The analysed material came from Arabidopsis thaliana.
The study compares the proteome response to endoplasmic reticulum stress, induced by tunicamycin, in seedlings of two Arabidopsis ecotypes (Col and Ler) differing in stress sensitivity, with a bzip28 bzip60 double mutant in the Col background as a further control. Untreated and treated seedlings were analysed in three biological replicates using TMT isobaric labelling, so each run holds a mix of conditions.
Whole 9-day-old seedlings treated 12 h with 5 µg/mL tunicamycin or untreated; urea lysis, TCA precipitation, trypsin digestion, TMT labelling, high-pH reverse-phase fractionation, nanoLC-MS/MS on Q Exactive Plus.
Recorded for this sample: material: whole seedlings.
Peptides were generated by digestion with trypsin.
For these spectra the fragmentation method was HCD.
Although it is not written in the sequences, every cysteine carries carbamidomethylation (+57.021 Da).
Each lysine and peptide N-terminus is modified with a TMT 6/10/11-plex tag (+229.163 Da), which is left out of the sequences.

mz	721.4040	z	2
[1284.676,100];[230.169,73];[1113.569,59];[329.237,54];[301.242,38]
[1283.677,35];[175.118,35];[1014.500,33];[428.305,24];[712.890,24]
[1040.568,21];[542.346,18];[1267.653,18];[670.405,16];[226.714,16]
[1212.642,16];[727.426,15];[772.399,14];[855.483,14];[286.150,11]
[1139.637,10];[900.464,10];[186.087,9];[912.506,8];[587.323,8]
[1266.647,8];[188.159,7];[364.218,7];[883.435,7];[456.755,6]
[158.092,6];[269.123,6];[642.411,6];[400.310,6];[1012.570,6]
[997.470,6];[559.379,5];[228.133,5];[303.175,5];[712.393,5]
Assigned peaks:
* 175.118 = y1 +R
* 303.175 = y2 +Q
* 587.323 = y5 +GQV
* 772.399 = y7 +GQ
* 900.464 = y8 +Q
* 1014.500 = y9 +N
* 1113.569 = y10 +V
* 329.237 = b1 +V
* 428.305 = b2 +V
* 542.346 = b3 +N
* 670.405 = b4 +Q
* 727.426 = b5 +G
* 855.483 = b6 +Q
* 912.506 = b7 +G
* 1040.568 = b8 +Q
* 1139.637 = b9 +V
* 158.092 = y1-NH3
* 286.150 = y2-NH3
* 883.435 = y8-NH3
* 997.470 = y9-NH3
* 301.242 = a1
* 400.310 = a2
* 642.411 = a4
* 1012.570 = a8
* 712.393 = precursor-H2O++
* 712.890 = precursor-NH3++
* 186.087 = internal QG
* 228.133 = internal QV
* 230.169 = cleaved tag
Best match: VVNQGQGQVQR
Chance of being right: 99%
Formula: C57[13C]4H105N20[15N]O19 | Calculated monoisotopic mass: 1440.8000 Da | Precursor mass error: -4.6 ppm | Matched intensity: 71% | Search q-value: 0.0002